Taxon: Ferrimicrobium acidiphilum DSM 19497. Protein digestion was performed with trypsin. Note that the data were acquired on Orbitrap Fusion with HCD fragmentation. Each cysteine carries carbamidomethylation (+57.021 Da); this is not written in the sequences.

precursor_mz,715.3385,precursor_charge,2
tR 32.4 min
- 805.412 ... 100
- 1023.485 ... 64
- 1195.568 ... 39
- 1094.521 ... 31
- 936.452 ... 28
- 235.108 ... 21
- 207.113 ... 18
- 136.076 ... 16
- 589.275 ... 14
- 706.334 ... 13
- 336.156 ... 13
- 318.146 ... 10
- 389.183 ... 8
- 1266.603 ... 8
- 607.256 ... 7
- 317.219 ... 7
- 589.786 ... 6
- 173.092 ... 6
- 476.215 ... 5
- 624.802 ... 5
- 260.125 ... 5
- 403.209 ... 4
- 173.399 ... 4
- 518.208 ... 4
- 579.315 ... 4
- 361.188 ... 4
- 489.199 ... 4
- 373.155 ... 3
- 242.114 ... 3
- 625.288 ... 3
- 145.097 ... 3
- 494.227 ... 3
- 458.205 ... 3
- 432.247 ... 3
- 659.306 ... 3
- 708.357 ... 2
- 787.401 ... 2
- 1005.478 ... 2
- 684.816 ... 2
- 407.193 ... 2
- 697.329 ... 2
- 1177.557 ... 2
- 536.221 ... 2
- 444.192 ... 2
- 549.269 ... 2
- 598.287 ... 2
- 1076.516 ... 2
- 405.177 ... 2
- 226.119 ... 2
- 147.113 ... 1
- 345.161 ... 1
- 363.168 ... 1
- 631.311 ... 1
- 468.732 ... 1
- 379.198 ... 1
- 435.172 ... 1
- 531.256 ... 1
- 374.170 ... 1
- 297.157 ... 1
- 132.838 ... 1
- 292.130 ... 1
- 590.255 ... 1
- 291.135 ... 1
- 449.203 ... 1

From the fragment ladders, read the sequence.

Converting the precursor at m/z 715.3385 (2+) to neutral mass gives 1428.662 Da.

From the C-terminus, the y series, with water plus one proton (19.018) as its origin:
y1 147.113: +128.095 = K
y3 317.219: +170.106 = a gap (could be A + V, or G + L/I, in either order)
y4 432.247: +115.028 = D
y5 579.315: +147.068 = F
y6 708.357: +129.042 = E
y7 805.412: +97.055 = P
y8 936.452: +131.040 = M
y9 1023.485: +87.033 = S
y10 1094.521: +71.036 = A
y11 1195.568: +101.047 = T
y12 1266.603: +71.035 = A
From the last y ion to the whole peptide (MH+): 163.07 = Y

The b series is read from the N-terminus and starts from a proton (1.007):
b2 235.108: +234.101 = a gap (could be A + Y, or F + S, or H + P, in either order)
b3 336.156: +101.048 = T
b4 407.193: +71.037 = A
b5 494.227: +87.034 = S

Sequence with mass gaps: YATASMPEFD[170.106 Da]K.

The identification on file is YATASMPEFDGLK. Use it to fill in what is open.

GL weighs 170.106, for the gap of 170.106.
Whole peptide: calculated 1428.660 Da, measured 1428.662.

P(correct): 0.99
Annotated peaks: 136.076 Y immonium, 145.097 AT-CO internal, 147.113 y1, 173.092 AT internal, 207.113 a2, 235.108 b2, 242.114 TAS-H2O internal, 260.125 TAS internal, 317.219 y3, 318.146 b3-H2O, 336.156 b3, 374.170 PEF internal, 379.198 a4, 389.183 b4-H2O, 403.209 y7++, 407.193 b4, 432.247 y4, 468.732 y8++, 476.215 b5-H2O, 489.199 PEFD internal, 494.227 b5, 579.315 y5, 598.287 y11++, 607.256 b6-H2O, 624.802 y12-H2O++, 625.288 y12-NH3++, 659.306 PEFDGL internal, 706.334 p-H2O++, 708.357 y6, 787.401 y7-H2O, 805.412 y7, 936.452 y8, 1005.478 y9-H2O, 1023.485 y9, 1076.516 y10-H2O, 1094.521 y10, 1177.557 y11-H2O, 1195.568 y11, 1266.603 y12